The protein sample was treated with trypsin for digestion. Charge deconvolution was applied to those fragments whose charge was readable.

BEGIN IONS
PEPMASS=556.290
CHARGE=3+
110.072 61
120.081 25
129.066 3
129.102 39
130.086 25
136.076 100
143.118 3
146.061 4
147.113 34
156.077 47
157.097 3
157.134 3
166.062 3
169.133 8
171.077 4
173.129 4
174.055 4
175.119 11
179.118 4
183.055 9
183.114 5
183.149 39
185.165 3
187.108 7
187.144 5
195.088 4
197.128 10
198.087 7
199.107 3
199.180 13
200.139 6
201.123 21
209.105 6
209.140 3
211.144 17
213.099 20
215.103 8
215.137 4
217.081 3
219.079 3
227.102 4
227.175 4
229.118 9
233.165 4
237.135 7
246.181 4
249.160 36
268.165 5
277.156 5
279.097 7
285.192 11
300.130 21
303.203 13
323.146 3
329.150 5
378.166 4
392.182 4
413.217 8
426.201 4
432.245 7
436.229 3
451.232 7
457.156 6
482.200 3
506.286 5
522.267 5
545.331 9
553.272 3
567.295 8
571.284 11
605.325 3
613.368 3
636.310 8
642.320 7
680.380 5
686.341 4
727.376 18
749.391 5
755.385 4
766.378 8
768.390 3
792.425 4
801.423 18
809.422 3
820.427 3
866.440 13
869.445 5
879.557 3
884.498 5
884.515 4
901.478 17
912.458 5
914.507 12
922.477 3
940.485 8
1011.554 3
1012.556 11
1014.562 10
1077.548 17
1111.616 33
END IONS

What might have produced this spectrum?
- LYDVVHANLAGTLSGH (99%)

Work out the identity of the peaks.
imm. H 110.07 | imm. Y 136.08 | y1 156.08 | y2-18 195.09 | y2 213.10 | a2 249.16 | b2 277.16 | y3 300.13 | int. HAN 323.15 | int. YDV 378.17 | b3 392.18 | y4 413.22 | int. HANL 436.23 | int. DVVH 451.23 | y6-18 553.27 | y6 571.28 | y7 642.32 | b6 727.38 | y15-18^2+ 768.39 | y9 869.45 | b8 912.46 | y10-18 922.48 | y10 940.49 | y11 1077.55